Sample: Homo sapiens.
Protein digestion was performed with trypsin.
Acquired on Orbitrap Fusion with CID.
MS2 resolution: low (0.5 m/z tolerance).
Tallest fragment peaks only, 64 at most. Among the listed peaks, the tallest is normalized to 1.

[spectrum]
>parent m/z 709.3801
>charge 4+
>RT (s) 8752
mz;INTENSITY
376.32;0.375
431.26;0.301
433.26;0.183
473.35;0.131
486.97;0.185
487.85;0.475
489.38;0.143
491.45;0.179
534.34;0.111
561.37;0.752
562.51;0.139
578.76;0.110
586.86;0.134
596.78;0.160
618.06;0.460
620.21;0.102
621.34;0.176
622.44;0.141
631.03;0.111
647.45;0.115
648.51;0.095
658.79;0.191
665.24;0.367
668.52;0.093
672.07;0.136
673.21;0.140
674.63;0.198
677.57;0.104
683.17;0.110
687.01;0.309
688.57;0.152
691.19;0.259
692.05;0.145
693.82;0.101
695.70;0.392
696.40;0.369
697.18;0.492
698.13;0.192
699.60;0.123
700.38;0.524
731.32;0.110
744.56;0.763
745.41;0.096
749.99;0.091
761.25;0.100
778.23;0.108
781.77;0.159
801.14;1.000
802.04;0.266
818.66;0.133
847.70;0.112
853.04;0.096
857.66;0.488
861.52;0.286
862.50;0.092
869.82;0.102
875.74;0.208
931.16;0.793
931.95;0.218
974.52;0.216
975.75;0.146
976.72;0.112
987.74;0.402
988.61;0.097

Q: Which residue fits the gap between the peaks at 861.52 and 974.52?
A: The spacing comes out at 113.00. That corresponds to leucine or isoleucine (L/I), residue mass 113.08.

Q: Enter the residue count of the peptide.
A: It has 20 residues.

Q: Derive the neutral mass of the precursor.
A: A neutral mass of 2833.491 Da follows from (m/z − 1.00728) × 4.

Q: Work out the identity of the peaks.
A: y1 376.32 | y9++ 687.01 | y10++ 744.56 | y11++ 801.14 | y12++ 857.66 | y13++ 931.16 | y14++ 987.74 | b4 665.24 | b6 861.52 | b7 974.52 | b10++ 674.63 | b6 iso1 862.50

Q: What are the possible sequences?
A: {"(tmt)-TSSC(cam)PVIFILDEFDLFAHHK(tmt)": "99%"}

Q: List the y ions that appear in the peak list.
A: y1, y9, y10, y11, y12, y13 and y14.

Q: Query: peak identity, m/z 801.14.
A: Ion y11++ is the peak at m/z 801.14: the last 11 residues (LDEFDLFAHHK), charge 2+.

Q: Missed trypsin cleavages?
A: Missed cleavages: none.